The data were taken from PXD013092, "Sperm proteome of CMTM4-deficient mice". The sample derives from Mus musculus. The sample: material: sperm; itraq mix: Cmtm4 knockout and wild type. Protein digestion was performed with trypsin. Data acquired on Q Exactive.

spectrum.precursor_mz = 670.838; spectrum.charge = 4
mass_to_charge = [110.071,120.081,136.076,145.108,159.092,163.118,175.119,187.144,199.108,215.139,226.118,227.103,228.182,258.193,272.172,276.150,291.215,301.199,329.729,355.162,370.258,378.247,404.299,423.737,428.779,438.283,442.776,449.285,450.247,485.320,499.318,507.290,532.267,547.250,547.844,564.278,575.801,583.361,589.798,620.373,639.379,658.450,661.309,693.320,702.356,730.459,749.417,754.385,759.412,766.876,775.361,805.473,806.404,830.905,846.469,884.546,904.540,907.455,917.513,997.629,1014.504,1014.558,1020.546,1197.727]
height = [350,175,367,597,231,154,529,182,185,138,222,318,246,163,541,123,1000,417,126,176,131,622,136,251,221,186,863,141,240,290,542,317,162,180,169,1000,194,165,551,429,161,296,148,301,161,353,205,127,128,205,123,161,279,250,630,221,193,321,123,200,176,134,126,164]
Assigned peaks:
  175.119 y1
  564.278 y4
  693.320 y5
  806.404 y6
  907.455 y7
  1020.546 y8
  276.150 b1
  532.267 b3
  661.309 b4
  589.798 b7^2
  702.356 b9^2
  766.876 b10^2
  830.905 b11^2
  547.250 y4-NH3
  355.162 int(PQE)
  136.076 imm Y
  145.108 intact tag
Proposed peptide: (itraq4)-MQQENMK(itraq4)PQEQLTLEPYER [99%]
PTMs: an iTRAQ 4-plex tag on the N-terminus and an iTRAQ 4-plex tag on K7; Intensity explained: 30%; Bond coverage: 12 of 18; Neutral mass: 2679.323 Da; Order not shown by the fragments: N5-K7, P8-Q9, P16-E18